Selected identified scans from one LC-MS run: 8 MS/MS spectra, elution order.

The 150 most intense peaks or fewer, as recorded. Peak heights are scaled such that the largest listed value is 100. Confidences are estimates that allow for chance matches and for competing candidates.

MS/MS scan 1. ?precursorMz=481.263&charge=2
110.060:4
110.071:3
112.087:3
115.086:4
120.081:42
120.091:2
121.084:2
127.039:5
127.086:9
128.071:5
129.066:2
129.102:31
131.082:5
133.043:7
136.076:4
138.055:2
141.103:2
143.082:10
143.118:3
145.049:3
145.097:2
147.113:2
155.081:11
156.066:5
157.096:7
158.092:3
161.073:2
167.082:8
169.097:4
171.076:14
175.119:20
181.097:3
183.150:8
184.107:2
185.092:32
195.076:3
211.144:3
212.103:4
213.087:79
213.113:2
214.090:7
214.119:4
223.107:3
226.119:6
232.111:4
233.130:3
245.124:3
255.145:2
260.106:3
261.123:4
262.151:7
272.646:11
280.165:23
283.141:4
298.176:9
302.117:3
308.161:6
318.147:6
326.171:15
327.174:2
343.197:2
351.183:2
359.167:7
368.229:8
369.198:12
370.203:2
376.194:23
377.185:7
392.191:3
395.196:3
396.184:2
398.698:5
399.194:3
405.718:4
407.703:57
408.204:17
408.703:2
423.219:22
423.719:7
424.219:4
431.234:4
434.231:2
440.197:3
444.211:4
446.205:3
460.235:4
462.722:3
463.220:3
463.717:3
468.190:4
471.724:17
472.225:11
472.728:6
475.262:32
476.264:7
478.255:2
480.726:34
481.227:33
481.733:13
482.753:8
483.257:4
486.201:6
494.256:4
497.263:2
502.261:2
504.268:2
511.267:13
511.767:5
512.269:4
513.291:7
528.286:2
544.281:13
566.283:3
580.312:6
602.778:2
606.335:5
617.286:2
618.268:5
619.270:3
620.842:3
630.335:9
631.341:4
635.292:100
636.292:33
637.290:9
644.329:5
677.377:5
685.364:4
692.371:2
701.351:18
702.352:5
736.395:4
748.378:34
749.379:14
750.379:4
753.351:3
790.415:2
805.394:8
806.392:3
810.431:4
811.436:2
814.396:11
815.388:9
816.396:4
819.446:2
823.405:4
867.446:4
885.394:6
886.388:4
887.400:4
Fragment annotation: y1 +R 175.119, y6 606.335, y7 +A 677.377, y9 +AA 819.446, b2 +AA 143.082, b3 +A 214.119, y1-NH3 158.092, b6-H2O 395.196, a2 115.086, immonium R-NH3 112.087, immonium F 120.081, immonium F M+1 121.084
Matches: {"AAAAAGVFAGR": "90%"}

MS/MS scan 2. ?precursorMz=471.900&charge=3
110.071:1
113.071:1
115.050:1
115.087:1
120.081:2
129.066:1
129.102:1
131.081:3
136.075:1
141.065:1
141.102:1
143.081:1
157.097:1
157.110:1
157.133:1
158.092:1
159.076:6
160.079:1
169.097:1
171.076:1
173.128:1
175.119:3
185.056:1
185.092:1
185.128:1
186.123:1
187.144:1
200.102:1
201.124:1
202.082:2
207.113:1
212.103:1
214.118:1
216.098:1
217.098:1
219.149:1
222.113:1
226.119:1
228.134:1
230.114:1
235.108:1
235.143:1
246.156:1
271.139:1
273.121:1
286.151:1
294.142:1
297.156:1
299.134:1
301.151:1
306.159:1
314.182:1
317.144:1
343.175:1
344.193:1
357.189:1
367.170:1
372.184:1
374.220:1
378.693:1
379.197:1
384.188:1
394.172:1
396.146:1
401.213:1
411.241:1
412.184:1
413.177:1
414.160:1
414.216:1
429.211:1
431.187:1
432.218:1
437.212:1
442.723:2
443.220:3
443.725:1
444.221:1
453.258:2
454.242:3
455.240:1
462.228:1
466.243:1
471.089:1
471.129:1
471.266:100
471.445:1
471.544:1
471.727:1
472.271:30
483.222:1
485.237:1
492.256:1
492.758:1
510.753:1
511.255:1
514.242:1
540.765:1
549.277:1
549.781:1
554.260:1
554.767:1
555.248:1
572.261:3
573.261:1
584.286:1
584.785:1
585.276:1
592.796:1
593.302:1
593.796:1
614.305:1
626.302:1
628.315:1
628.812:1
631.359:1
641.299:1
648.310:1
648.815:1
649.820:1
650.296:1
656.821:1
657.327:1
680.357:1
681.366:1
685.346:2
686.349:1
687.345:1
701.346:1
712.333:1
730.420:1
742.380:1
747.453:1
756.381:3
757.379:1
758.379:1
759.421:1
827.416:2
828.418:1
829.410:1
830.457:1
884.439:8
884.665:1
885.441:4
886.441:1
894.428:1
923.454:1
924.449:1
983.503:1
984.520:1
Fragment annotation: y1 +R 175.119, y2 +M 306.159, y3 +H 443.220, y3^2+ 222.113, y4 +E 572.261, y5 +I 685.346, y5^2+ 343.175, y6 +A 756.381, y6^2+ 378.693, y7 +A 827.416, y7^2+ 414.216, y8 +G 884.439, y8^2+ 442.723, y9 +V 983.503, y9^2+ 492.256, y10^2+ +N 549.277, y11^2+ +S 592.796, y12^2+ +A 628.315, y13^2+ +G 656.821, b2 +TG 159.076, b3 +A 230.114, b4 +S 317.144, b5 +N 431.187, y1-NH3 158.092, y10-NH3^2+ 540.765, y11-NH3^2+ 584.286, y13-NH3^2+ 648.310, b2-H2O 141.065, b3-H2O 212.103, b4-H2O 299.134, b5-H2O 413.177, b5-NH3 414.160, b9-NH3 712.333, a2 131.081, AA-CO internal 115.087, GA internal 129.066, VG-CO internal 129.102, AA internal 143.081, VG internal 157.097, AI-CO internal 157.133, AI internal 185.128, NV-CO internal 186.123, GAA internal 200.102, SN internal 202.082, NV internal 214.118, GAS internal 216.098, VGA internal 228.134, NVG internal 271.139, ASN internal 273.121, SNV internal 301.151, immonium H 110.071, b2 M+1 160.079, y6^2+ M+1 379.197, y3 M+1 444.221, y9^2+ M+1 492.758, y10^2+ M+1 549.781, y4 M+1 573.261, y11-NH3^2+ M+1 584.785, y11^2+ M+1 593.302, y12^2+ M+1 628.812, y13-NH3^2+ M+1 648.815, y13^2+ M+1 657.327, y5 M+1 686.349, y6 M+1 757.379, y6 M+2 758.379, y7 M+1 828.418, y8 M+1 885.441, y8 M+2 886.441
Matches: {"TGASNVGAAIEHMR": "99%"}

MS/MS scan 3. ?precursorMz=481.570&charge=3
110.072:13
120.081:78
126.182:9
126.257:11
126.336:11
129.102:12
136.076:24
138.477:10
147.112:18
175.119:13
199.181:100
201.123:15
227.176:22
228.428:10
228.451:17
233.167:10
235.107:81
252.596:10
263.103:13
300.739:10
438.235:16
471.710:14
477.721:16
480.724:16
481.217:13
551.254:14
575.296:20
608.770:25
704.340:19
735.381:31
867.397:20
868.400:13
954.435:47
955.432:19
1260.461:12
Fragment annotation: y1 +K 147.112, y3 +YQ 438.235, y4 +H 575.296, y5 +E 704.340, y6 +Y 867.397, y7 +S 954.435, y7^2+ 477.721, y8^2+ +F 551.254, y9^2+ +D 608.770, b2 +LL 227.176, y1-H2O 129.102, a2 199.181, FS internal 235.107, DF internal 263.103, immonium H 110.072, immonium F 120.081, immonium Y 136.076, y6 M+1 868.400, y7 M+1 955.432
Matches: {"LLDFSYEHYQK": "99%"}

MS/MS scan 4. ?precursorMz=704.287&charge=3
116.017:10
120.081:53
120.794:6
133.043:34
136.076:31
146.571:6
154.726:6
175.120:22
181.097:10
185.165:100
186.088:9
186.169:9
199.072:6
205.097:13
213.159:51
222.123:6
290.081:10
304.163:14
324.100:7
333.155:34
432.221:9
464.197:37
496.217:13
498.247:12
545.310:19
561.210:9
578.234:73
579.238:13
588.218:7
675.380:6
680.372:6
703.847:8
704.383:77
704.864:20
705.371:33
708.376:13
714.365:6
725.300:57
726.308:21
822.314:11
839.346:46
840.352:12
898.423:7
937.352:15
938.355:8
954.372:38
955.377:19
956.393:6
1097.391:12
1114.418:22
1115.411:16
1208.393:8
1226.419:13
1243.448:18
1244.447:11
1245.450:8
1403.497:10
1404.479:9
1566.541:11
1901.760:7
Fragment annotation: y1 +R 175.120, y2 +E 304.163, y3 +C[Carbamidomethyl] 464.197, y4 +N 578.234, y5 +F 725.300, y6 +N 839.346, y7 +D 954.372, y8 +C[Carbamidomethyl] 1114.418, y9 +E 1243.448, y10 +C[Carbamidomethyl] 1403.497, y11 +Y 1566.541, b2 +VI 213.159, b5 +FGQ 545.310, b6 +Y 708.376, y4-NH3 561.210, y6-NH3 822.314, y7-NH3 937.352, y8-NH3 1097.391, y9-NH3 1226.419, a2 185.165, GQ internal 186.088, FG internal 205.097, C[Carbamidomethyl]E internal 290.081, YC[Carbamidomethyl] internal 324.100, FGQ internal 333.155, FGQY internal 496.217, immonium F 120.081, immonium C(cam) 133.043, immonium Y 136.076, a2 M+1 186.169, y4 M+1 579.238, y5 M+1 726.308, y6 M+1 840.352, y7-NH3 M+1 938.355, y7 M+1 955.377, y9 M+1 1244.447, y9 M+2 1245.450
Matches: {"VIFGQYC[Carbamidomethyl]EC[Carbamidomethyl]DNFNC[Carbamidomethyl]ER": "99%"}

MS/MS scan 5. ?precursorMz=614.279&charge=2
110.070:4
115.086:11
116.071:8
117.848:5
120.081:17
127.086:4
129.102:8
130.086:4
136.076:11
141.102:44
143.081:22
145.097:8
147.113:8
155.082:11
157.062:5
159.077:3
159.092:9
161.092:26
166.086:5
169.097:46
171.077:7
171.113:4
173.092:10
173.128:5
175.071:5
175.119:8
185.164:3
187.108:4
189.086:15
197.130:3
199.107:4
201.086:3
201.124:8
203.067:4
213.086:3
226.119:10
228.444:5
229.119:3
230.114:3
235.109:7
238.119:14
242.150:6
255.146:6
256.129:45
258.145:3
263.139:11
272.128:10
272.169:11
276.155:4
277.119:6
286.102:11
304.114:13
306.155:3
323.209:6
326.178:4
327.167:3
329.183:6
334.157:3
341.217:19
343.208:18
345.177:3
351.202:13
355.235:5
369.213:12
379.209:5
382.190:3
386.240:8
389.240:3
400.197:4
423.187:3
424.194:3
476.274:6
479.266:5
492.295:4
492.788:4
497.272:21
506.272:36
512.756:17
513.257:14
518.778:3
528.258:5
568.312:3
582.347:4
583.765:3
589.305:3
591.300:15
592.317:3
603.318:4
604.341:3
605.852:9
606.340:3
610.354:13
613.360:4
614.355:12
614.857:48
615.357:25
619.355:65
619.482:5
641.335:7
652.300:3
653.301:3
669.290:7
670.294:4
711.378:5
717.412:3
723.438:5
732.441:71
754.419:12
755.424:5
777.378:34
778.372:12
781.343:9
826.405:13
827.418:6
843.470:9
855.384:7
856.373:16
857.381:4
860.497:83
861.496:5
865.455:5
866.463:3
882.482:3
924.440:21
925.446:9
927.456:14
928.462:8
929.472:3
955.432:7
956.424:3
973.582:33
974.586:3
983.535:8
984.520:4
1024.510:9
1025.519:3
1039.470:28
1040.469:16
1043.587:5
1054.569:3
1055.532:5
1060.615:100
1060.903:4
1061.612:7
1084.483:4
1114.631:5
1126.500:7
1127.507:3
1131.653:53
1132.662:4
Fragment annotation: y1 +K 147.113, y2 +E 276.155, y3 +L 389.240, y4 +S 476.274, y5 +D 591.300, y6 +W 777.378, y7 +F 924.440, y8 +D 1039.470, y9 +S 1126.500, b2 +TS 189.086, b3 +D 304.114, y1-H2O 129.102, y1-NH3 130.086, y2-H2O 258.145, b2-H2O 171.077, b3-H2O 286.102, a2 161.092, immonium F 120.081, immonium W 159.092, y7 M+1 925.446, y8 M+1 1040.469, y9 M+1 1127.507
Matches: {"TSDFWDSLEK": "99%"}

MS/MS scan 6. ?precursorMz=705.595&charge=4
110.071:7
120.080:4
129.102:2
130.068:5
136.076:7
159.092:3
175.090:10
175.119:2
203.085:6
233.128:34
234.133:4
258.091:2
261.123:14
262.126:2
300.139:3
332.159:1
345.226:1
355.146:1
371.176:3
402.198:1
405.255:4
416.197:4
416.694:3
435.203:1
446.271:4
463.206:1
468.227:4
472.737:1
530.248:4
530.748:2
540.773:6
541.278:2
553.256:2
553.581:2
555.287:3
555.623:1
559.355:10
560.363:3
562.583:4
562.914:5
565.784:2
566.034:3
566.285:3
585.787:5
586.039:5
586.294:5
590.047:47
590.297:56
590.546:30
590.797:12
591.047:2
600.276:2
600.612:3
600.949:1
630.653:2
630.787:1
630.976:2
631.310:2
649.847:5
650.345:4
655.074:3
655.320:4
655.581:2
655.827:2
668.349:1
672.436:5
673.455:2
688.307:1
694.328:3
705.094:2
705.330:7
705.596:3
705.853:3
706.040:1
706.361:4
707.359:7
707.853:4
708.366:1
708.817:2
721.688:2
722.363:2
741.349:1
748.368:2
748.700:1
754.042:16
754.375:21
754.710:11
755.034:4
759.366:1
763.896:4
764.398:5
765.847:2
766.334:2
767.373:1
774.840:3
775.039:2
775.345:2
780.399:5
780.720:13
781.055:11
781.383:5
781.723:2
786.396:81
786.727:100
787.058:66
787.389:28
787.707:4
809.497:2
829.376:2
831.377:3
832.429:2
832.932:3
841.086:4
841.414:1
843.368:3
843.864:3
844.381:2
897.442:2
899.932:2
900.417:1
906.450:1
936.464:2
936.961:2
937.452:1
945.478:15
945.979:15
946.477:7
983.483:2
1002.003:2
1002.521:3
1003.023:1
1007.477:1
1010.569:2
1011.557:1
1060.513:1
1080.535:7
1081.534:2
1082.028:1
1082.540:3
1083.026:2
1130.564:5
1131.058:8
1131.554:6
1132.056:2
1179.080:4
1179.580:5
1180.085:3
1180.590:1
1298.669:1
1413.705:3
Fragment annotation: y1 +R 175.119, y3 +GL 345.226, y4 +T 446.271, y5 +L 559.355, y6 +L 672.436, y7 +H 809.497, y7^2+ 405.255, y9 +SN 1010.569, y12 +SNS 1298.669, y12^2+ 649.847, y13 +D 1413.705, y13^2+ 707.359, y14^2+ +L 763.896, y15^2+ +H 832.429, y15^3+ 555.287, y17^2+ +PE 945.478, y17^3+ 630.653, y18^2+ +I 1002.003, y18^3+ 668.349, y19^3+ +C[Carbamidomethyl] 721.688, y20^2+ +P 1130.564, y20^3+ 754.042, y21^2+ +P 1179.080, y21^3+ 786.396, y23^4+ +PY 655.074, b2 +MA 203.085, b3 +P 300.139, b4 +Y 463.206, y17-H2O^2+ 936.464, y17-NH3^2+ 936.961, a2 175.090, a4 435.203, precursor^4+ 705.596, APY internal 332.159, PPC[Carbamidomethyl] internal 355.146, PC[Carbamidomethyl]I internal 371.176, PPC[Carbamidomethyl]I internal 468.227, immonium H 110.071, immonium Y 136.076, y15^3+ M+1 555.623, y5 M+1 560.363, y12^2+ M+1 650.345, y23^4+ M+1 655.320, precursor^4+ M+1 705.853, y20^3+ M+1 754.375, y20^3+ M+2 754.710, y14^2+ M+1 764.398, y21^3+ M+1 786.727, y21^3+ M+2 787.058, y21^3+ M+3 787.389, y15^2+ M+1 832.932, y17^2+ M+1 945.979, y17^2+ M+2 946.477, y20^2+ M+1 1131.058, y20^2+ M+2 1131.554, y20^2+ M+3 1132.056, y21^2+ M+1 1179.580, y21^2+ M+2 1180.085, y21^2+ M+3 1180.590
Matches: {"MAPYPPC[Carbamidomethyl]IPEHLDSNSSNHLLTGLR": "99%"}

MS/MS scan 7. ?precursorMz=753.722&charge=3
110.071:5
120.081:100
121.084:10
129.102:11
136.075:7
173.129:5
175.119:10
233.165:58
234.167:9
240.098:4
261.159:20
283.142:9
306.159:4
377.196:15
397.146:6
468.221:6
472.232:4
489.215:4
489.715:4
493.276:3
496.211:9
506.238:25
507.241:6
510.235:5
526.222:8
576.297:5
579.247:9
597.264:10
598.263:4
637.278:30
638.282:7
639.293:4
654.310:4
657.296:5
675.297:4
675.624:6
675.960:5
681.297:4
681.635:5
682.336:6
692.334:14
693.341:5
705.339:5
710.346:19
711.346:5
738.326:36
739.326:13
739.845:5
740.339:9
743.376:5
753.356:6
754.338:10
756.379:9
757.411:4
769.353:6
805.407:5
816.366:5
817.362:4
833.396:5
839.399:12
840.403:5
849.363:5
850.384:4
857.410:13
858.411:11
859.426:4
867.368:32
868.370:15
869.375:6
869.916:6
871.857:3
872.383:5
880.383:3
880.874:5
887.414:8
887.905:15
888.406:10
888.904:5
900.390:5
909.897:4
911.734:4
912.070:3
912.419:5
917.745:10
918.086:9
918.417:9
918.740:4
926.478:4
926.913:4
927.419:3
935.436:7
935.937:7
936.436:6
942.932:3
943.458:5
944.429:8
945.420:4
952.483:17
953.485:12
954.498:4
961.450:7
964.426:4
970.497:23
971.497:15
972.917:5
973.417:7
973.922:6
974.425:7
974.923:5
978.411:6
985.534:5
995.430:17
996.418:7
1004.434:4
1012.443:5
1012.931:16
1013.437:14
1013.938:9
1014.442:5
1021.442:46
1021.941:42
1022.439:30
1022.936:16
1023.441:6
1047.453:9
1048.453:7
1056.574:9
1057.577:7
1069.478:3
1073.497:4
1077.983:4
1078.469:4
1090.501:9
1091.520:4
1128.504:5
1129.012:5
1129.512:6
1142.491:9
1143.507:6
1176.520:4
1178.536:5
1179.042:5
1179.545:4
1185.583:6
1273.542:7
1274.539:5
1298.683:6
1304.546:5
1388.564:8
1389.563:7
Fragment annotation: y2 +NK 261.159, y5 +DSI 576.297, y6 +E 705.339, y7 +Q 833.396, y8 +Q 961.450, y9 +E 1090.501, b7 757.411, b9 +LD 985.534, b9^2+ 493.276, b10 +A 1056.574, b12 +LE 1298.683, b17^2+ 943.458, y1-H2O 129.102, y7-NH3 816.366, y8-NH3 944.429, y8-H2O^2+ 472.232, y10-H2O 1185.583, b10 M+1 1057.577
Matches: {"KTPM[Oxidation]GIILDALEQQEDSINK": "90%"}

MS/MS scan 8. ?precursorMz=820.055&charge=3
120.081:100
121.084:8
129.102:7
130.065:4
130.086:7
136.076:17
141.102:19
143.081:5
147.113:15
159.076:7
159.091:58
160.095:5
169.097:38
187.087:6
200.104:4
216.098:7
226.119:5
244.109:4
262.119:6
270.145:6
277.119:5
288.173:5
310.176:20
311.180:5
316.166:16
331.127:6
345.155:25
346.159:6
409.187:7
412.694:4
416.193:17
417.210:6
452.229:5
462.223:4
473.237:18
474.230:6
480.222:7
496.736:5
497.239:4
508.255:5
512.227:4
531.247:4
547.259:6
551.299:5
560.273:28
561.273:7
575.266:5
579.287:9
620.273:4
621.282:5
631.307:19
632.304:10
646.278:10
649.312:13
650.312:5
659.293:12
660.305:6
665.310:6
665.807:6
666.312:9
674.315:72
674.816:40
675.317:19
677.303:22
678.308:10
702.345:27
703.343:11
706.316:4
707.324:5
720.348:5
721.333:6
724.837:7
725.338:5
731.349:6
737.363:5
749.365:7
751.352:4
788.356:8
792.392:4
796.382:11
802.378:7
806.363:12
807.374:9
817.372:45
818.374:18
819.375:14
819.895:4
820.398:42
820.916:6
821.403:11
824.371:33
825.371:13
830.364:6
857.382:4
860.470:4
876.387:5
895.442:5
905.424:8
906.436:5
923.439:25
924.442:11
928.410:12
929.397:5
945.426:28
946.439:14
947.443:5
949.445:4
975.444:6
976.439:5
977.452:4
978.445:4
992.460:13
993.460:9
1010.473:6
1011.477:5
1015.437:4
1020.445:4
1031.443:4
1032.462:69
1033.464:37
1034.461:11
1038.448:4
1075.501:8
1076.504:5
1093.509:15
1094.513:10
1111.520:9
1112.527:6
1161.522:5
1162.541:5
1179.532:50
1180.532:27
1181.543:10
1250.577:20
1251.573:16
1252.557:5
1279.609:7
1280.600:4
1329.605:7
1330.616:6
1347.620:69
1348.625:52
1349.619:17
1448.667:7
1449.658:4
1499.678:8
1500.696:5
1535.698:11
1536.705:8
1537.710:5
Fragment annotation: y1 +K 147.113, y2 +Y 310.176, y3 +Y 473.237, y4 +S 560.273, y5 +A 631.307, y6 +A 702.345, y7 +D 817.372, y7^2+ 409.187, y8 +Q 945.426, y9 +S 1032.462, y10 +F 1179.532, y11 +A 1250.577, y12 +P 1347.620, y12^2+ 674.315, y13 +T 1448.667, y13^2+ 724.837, y14 +S 1535.698, b2 +TG 159.076, b3 +W 345.155, b4 +A 416.193, b7 +GGF 677.303, b8 +F 824.371, b9 +V 923.439, b10 +S 1010.473, b11 +T 1111.520, b13 +PA 1279.609, y1-H2O 129.102, y1-NH3 130.086, y8-NH3 928.410, y9-NH3 1015.437, y10-H2O 1161.522, y12-H2O 1329.605, y12-H2O^2+ 665.310, b6-H2O 512.227, b7-H2O 659.293, b8-H2O 806.363, b9-H2O 905.424, b10-H2O 992.460, b11-H2O 1093.509, a7 649.312, a8 796.382, a9 895.442, PA-CO internal 141.102, AA internal 143.081, PA internal 169.097, SQ internal 216.098, GW internal 244.109, GGF internal 262.119, TPA internal 270.145, PAF internal 316.166, SQD internal 331.127, TPAF internal 417.210, PAFSQD internal 646.278, immonium F 120.081, immonium Y 136.076, immonium W 159.091, immonium F M+1 121.084, immonium W M+1 160.095, y2 M+1 311.180, b3 M+1 346.159, y4 M+1 561.273, a7 M+1 650.312, y12-H2O^2+ M+1 665.807, y12-H2O^2+ M+2 666.312, y12^2+ M+1 674.816, y12^2+ M+2 675.317, b7 M+1 678.308, y6 M+1 703.343, y13^2+ M+1 725.338, y7 M+1 818.374, y7 M+2 819.375, b8 M+1 825.371, b9 M+1 924.442, b10-H2O M+1 993.460, b10 M+1 1011.477, y9 M+1 1033.464, y9 M+2 1034.461, b11-H2O M+1 1094.513, b11 M+1 1112.527, y10 M+1 1180.532, y10 M+2 1181.543, y11 M+1 1251.573, y12-H2O M+1 1330.616, y12 M+1 1348.625, y12 M+2 1349.619, y13 M+1 1449.658, y14 M+1 1536.705, y14 M+2 1537.710
Matches: {"TGWAGGFFVSTPAFSQDAASYYK": "90%"}

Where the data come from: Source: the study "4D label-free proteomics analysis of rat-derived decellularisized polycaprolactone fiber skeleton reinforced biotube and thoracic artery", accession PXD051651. Sample from Rattus norvegicus. Conditions of this sample: material: decellularized polycaprolactone fiber reinforced biotube. The enzyme used for digestion was trypsin. Spectra from Orbitrap Fusion, fragmentation method HCD.